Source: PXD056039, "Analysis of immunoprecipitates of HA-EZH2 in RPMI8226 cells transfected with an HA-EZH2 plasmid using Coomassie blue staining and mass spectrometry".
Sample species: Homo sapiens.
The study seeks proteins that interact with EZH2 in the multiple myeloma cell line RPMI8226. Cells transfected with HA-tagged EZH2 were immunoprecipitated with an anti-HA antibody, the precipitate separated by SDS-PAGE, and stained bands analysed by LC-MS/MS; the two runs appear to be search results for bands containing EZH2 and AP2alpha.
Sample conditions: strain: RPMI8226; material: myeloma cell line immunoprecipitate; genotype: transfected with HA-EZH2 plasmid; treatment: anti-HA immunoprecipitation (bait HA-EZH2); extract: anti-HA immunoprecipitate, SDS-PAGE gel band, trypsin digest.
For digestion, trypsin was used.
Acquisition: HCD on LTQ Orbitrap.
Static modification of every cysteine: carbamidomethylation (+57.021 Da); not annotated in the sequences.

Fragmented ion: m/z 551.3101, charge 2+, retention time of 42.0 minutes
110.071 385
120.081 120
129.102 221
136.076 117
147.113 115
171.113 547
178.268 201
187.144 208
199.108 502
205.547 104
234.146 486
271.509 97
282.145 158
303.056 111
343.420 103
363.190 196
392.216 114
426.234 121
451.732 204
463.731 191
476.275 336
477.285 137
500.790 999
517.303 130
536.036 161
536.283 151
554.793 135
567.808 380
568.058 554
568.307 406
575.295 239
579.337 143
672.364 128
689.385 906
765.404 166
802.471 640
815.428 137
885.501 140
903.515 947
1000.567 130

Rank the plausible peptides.
TPTINVLESK
Reliability: 0.99

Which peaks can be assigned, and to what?
y9^2+ (500.79) | y8 (903.52) | y6 (689.39) | y7 (802.47) | a2 (171.11) | b2 (199.11) | y2 (234.15) | y4 (476.28) | y1-18 (129.10) | y3 (363.19) | b3-18 (282.15) | y8-18 (885.50) | y9 (1000.57) | y6-17 (672.36) | internal PTIN (426.23) | y1 (147.11)

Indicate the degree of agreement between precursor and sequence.
By calculation the m/z is 551.3111, which means an error of -1.9 ppm.

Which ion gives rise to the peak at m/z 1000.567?
m/z 1000.567 = y9; the last 9 residues (PTINVLESK), charge 1+.

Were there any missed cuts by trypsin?
None.

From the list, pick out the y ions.
y1, y2, y3, y4, y6, y7, y8 and y9.